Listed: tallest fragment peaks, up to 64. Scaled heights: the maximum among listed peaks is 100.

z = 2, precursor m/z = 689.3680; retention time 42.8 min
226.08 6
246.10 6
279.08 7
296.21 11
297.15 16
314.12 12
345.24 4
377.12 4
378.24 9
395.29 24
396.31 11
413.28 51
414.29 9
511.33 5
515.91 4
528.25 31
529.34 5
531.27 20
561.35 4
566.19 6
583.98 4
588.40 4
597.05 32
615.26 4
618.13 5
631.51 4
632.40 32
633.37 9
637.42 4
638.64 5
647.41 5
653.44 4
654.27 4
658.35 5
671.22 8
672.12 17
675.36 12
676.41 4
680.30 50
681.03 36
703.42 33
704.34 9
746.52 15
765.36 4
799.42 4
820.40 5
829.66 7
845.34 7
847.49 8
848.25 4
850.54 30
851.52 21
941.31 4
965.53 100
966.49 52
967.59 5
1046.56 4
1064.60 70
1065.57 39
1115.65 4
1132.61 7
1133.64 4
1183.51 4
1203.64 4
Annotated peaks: 246.10 y2 | 345.24 y3 | 531.27 y4 | 632.40 y5 | 703.42 y6 | 850.54 y7 | 965.53 y8 | 1064.60 y9 | 597.05 y10++ | 314.12 b3 | 413.28 b4 | 528.25 b5 | 675.36 b6 | 746.52 b7 | 847.49 b8 | 1132.61 b10 | 1203.64 b11 | 615.26 y5-NH3 | 1046.56 y9-H2O | 296.21 b3-H2O | 297.15 b3-NH3 | 395.29 b4-H2O | 511.33 b5-NH3 | 658.35 b6-NH3 | 1115.65 b10-NH3 | 647.41 a6 | 680.30 precursor-H2O++ | 414.29 b4 M+1 | 529.34 b5 M+1 | 633.37 y5 M+1 | 676.41 b6 M+1 | 704.34 y6 M+1 | 966.49 y8 M+1 | 1065.57 y9 M+1 | 1133.64 b10 M+1
Best match: ANKVDFATWVAR, probability 99%
Modified residues: none; Calculated monoisotopic mass: 1376.7201 Da; Precursor error: +1.0 ppm; Explained intensity: 78%; Backbone bonds with an ion: 10 of 11; Neutral mass: 1376.721 Da

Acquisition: The sample was sourced from Cutibacterium granulosum DSM 20700. Digestion of the proteins employed trypsin. Which instrument and fragmentation? Orbitrap Fusion Lumos and CID. MS2 resolution: low (0.5 m/z tolerance).